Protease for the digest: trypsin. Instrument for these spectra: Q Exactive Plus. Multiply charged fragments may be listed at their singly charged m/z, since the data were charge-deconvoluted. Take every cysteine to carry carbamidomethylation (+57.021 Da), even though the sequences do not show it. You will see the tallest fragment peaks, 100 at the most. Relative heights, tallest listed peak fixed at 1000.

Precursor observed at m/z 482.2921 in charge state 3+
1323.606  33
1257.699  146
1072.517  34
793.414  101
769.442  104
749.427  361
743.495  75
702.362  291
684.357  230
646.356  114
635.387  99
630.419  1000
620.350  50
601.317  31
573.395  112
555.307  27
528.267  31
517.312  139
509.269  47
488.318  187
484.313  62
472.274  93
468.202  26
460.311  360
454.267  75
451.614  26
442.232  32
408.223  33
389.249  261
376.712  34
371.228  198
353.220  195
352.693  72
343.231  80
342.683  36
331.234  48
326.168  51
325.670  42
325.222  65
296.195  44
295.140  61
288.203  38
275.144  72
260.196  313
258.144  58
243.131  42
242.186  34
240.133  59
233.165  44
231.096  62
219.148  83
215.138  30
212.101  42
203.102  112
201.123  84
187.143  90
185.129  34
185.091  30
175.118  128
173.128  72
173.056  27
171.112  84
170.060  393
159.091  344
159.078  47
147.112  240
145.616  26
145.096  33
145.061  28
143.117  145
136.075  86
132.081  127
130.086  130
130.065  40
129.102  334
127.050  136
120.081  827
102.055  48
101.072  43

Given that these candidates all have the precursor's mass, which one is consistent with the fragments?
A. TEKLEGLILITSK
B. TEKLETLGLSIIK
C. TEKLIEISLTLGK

Which one? B, TEKLETLGLSIIK. In terms of matched b and y ions, the counts are 4 for A, 12 for B and 3 for C.

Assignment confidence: confident, 99%
Annotated peaks:
ion	m/z
immonium E	102.055
y(1)-H2O	129.102
y(1)-NH3	130.086
y(1)	147.112
y(3)²⁺	187.143
a(2)	203.102
b(2)	231.096
int GLS-H2O	240.133
y(2)-H2O	242.186
int GLS	258.144
y(2)	260.196
b(6)-H2O²⁺	342.683
int EKL-H2O	353.220
int EKL	371.228
b(7)²⁺	408.223
b(4)-H2O	454.267
y(4)	460.311
b(4)	472.274
y(5)	573.395
b(5)	601.317
y(6)	630.419
b(6)-H2O	684.357
b(6)	702.362
y(7)	743.495